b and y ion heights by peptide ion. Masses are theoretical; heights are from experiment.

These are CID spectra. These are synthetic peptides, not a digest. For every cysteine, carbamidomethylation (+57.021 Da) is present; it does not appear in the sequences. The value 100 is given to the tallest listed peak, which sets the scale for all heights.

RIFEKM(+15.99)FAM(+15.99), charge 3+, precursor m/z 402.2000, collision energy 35
166.053 | 55 = y1,
237.090 | 11 = y2,
270.192 | 9 = b2,
273.655 | 2 = b4(2+),
330.148 | 7 = y5(2+),
337.703 | 2 = b5(2+),
384.159 | 11 = y3,
394.669 | 14 = y6(2+),
417.261 | 11 = b3,
484.755 | 39 = b7(2+),
520.273 | 100 = b8(2+),
531.194 | 2 = y4,
546.303 | 20 = b4,
659.289 | 5 = y5,
674.398 | 5 = b5

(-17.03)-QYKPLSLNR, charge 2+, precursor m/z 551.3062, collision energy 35
175.119 | 1 = y1,
275.103 | 1 = b2,
289.162 | 2 = y2,
350.211 | 2 = y6(2+),
402.246 | 5 = y3,
403.198 | 3 = b3,
414.259 | 4 = y7(2+),
489.278 | 17 = y4,
500.250 | 3 = b4,
602.362 | 5 = y5,
613.334 | 8 = b5,
699.415 | 100 = y6,
700.366 | 33 = b6,
813.451 | 1 = b7,
927.493 | 1 = b8

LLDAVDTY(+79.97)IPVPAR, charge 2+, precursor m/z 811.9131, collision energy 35
342.202 | 9 = b3,
343.209 | 50 = y3,
413.239 | 8 = b4,
442.277 | 2 = y4,
512.308 | 24 = b5,
539.330 | 79 = y5,
556.263 | 1 = y9(2+),
605.797 | 1 = y10(2+),
627.335 | 12 = b6,
652.414 | 45 = y6,
698.829 | 5 = y12(2+),
728.383 | 14 = b7,
755.371 | 3 = y13(2+),
895.444 | 32 = y7,
971.412 | 33 = b8,
996.491 | 30 = y8,
1084.496 | 56 = b9,
1111.518 | 100 = y9,
1181.549 | 2 = b10,
1210.587 | 17 = y10,
1280.617 | 53 = b11,
1281.624 | 24 = y11,
1396.651 | 4 = y12,
1448.707 | 2 = b13

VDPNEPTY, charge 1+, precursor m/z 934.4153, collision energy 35
283.129 | 2 = y2,
380.182 | 21 = y3,
509.224 | 4 = y4,
555.241 | 62 = b5,
652.294 | 2 = b6,
720.320 | 100 = y6,
753.341 | 18 = b7,
835.347 | 2 = y7